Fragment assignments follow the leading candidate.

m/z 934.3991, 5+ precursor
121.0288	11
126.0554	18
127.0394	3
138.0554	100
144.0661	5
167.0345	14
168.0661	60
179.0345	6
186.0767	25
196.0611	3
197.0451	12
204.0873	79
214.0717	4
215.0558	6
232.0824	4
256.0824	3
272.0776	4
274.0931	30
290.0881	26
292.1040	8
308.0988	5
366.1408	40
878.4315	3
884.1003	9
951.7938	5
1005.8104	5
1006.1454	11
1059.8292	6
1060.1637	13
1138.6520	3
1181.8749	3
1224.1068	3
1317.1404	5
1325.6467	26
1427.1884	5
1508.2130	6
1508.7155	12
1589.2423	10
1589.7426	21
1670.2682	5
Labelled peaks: no assignments
Rank 1: unassigned

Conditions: The sample was sourced from Mus musculus. Aged female mice were fed a high-fat diet with angiotensin II infusion to model HFpEF, then treated with semaglutide, vehicle or pair feeding, and compared with chow controls. Left ventricle and plasma proteomes were measured. Experimental condition: material: blood plasma. The protease used was trypsin. These are HCD spectra.